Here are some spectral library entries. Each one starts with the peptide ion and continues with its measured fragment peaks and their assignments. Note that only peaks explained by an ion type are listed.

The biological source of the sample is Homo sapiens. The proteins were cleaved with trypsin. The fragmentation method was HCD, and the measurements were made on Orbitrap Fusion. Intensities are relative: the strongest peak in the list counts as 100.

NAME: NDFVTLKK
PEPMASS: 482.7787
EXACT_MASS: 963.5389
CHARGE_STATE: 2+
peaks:
735.474: 100.0 "y6"
230.077: 79.1 "b2"
129.102: 76.8 "y1-H2O"
489.338: 70.8 "y4"
588.406: 69.2 "y5"
120.080: 61.0 "F immonium"
147.112: 41.8 "y1"
850.500: 38.7 "y7"
474.263: 38.5 "precursor-NH3++"
202.082: 36.0 "a2"
377.145: 35.4 "b3"
275.207: 25.1 "y2"
130.086: 20.8 "y1-NH3"
201.123: 19.8 "internal VT"
425.755: 17.9 "y7++"
219.149: 15.6 "internal FV-CO"
173.128: 13.0 "internal VT-CO"
388.291: 12.5 "y3"
242.186: 11.3 "internal LK"
368.241: 9.6 "y6++"
187.144: 9.2 "internal TL-CO"
213.050: 8.3 "b2-NH3"
360.118: 7.9 "b3-NH3"
212.066: 6.5 "b2-H2O"
183.112: 6.2 "internal VT-H2O"
247.143: 6.2 "internal FV"
215.139: 6.2 "internal TL"
197.128: 6.1 "internal TL-H2O"
476.212: 6.0 "b4"
348.191: 5.4 "internal FVT"
Conf.: 0.99

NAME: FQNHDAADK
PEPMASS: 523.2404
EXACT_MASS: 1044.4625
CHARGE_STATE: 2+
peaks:
120.080: 100.0 "F immonium"
770.340: 81.1 "y7"
129.102: 59.8 "y1-H2O"
147.112: 59.8 "y1"
441.194: 36.0 "y8-NH3++"
110.071: 25.4 "H immonium"
899.361: 24.0 "b8"
276.134: 23.2 "b2"
130.086: 22.7 "y1-NH3"
259.107: 16.7 "b2-NH3"
656.295: 16.7 "y6"
519.241: 16.7 "y5"
262.139: 15.5 "y2"
514.722: 15.4 "precursor-NH3++"
404.214: 13.1 "y4"
514.231: 12.5 "precursor-H2O++"
449.703: 12.0 "y8++"
642.259: 11.7 "b5"
784.331: 11.6 "b7"
713.302: 9.2 "b6"
Conf.: 0.99

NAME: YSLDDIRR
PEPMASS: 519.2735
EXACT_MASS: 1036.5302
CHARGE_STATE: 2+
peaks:
136.075: 100.0 "Y immonium"
175.118: 94.3 "y1"
510.263: 70.6 "precursor-H2O++"
280.168: 46.8 "y4++"
437.740: 44.9 "y7++"
863.423: 37.9 "b7"
223.107: 27.3 "a2"
770.414: 27.0 "y6-NH3"
394.224: 25.8 "y6++"
251.102: 24.8 "b2"
444.303: 24.1 "y3"
657.333: 22.1 "y5-NH3"
857.445: 21.9 "y7-NH3"
559.330: 19.7 "y4"
674.358: 16.9 "y5"
787.441: 11.4 "y6"
479.212: 7.4 "b4"
874.467: 7.4 "y7"
157.108: 7.2 "y1-H2O"
112.087: 7.2 "R-NH3 immonium"
594.240: 7.1 "b5"
Conf.: 0.99

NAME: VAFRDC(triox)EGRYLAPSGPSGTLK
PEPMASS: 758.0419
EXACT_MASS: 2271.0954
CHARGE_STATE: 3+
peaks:
843.455: 100.0 "y9"
541.737: 47.6 "b9++"
914.492: 43.5 "y10"
623.268: 35.5 "b10++"
422.231: 24.0 "y9++"
702.383: 18.3 "y14++"
1429.646: 15.0 "b12"
746.403: 13.2 "y8"
1082.469: 13.2 "b9"
136.075: 11.8 "Y immonium"
679.812: 11.0 "b11++"
589.308: 10.8 "b5"
1190.637: 9.9 "y12"
715.332: 9.0 "b12++"
120.080: 8.7 "F immonium"
1027.573: 8.2 "y11"
659.373: 8.1 "y7"
1245.533: 7.8 "b10"
129.102: 7.4 "y1-H2O"
766.902: 7.0 "y15++"
1358.613: 6.2 "b11"
147.112: 6.0 "y1"
869.344: 5.4 "b7"
825.447: 4.8 "y9-H2O"
602.350: 4.8 "y6"
474.280: 4.4 "b4"
143.118: 3.9 "a2"
260.197: 3.7 "y2"
171.112: 3.3 "b2"
532.735: 3.3 "b9-H2O++"
130.086: 2.9 "y1-NH3"
Conf.: 0.90